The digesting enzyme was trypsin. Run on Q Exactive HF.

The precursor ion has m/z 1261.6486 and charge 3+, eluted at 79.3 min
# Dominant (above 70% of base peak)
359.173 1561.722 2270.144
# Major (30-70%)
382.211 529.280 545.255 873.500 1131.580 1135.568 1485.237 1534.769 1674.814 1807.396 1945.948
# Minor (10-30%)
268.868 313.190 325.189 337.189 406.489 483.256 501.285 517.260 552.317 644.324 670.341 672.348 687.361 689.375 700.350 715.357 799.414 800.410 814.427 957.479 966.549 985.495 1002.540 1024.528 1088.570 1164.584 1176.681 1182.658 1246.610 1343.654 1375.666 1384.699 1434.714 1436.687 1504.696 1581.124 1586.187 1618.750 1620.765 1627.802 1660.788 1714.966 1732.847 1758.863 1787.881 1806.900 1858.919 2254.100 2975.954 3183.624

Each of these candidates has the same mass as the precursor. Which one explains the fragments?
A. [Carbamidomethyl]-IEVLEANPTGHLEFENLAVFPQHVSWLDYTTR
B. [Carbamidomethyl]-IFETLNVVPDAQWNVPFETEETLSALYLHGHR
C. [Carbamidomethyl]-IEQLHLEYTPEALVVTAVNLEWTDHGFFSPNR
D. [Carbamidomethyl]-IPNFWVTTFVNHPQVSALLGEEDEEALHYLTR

Answer: D

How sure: 90%
Ions assigned:
* 325.189 = int PQV
* 359.173 = int PNF
* 382.211 = b3
* 483.256 = int PQVSA
* 501.285 = a4
* 529.280 = b4
* 545.255 = int PNFW
* 552.317 = y4
* 644.324 = int PNFWV
* 672.348 = y5-NH3
* 687.361 = a5
* 689.375 = y5
* 715.357 = b5
* 814.427 = b6
* 873.500 = y7
* 1002.540 = y8
* 1131.580 = y9
* 1135.568 = y20 2+
* 1246.610 = y10
* 1375.666 = y11
* 1434.714 = y25 2+
* 1485.237 = y26 2+
* 1504.696 = y12
* 1534.769 = y27 2+
* 1561.722 = y13
* 1627.802 = y28 2+
* 1674.814 = y14
* 1787.881 = y15
* 1806.900 = y31 2+
* 1807.396 = y31 2+ isotope
* 1858.919 = y16
* 1945.948 = y17
* 2270.144 = y20